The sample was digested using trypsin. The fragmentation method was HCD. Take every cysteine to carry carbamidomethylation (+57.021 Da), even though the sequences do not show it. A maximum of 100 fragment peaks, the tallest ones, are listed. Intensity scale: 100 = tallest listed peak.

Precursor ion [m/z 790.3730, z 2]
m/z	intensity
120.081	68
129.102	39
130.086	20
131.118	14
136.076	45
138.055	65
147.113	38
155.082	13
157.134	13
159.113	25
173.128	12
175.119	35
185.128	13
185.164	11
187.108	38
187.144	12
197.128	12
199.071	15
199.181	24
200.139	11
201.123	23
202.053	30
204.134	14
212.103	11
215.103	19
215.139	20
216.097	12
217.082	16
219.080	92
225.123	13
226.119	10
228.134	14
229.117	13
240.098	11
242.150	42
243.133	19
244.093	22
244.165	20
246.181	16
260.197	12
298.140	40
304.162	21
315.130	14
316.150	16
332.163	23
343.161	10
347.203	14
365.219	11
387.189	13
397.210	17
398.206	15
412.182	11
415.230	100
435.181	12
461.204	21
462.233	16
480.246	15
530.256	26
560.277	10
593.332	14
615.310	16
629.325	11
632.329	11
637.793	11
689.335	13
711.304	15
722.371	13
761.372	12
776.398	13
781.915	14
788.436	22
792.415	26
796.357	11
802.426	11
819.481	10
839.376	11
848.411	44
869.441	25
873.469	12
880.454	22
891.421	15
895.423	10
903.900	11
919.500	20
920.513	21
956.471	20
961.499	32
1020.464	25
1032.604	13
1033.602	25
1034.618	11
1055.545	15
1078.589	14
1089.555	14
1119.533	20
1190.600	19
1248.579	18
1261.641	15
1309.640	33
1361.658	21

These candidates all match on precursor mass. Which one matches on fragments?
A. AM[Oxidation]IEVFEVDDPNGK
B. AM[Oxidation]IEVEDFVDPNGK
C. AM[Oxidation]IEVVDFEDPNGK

B, AM[Oxidation]IEVEDFVDPNGK. Matched fragment ions of the b and y series: 12 for A, 15 for B and 12 for C.

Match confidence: confident, 99%
Fragment ions: 120.08 (imm. F) | 129.10 (y1-H2O) | 130.09 (y1-NH3) | 147.11 (y1) | 155.08 (b2-CH4SO) | 187.11 (y2-NH3) | 204.13 (y2) | 219.08 (b2) | 332.16 (b3) | 397.21 (b4-CH4SO) | 398.21 (y4-NH3) | 415.23 (y4) | 461.20 (b4) | 530.26 (y5) | 560.28 (b5) | 629.33 (y6) | 776.40 (y7) | 891.42 (y8) | 1020.46 (y9) | 1119.53 (y10) | 1248.58 (y11) | 1361.66 (y12)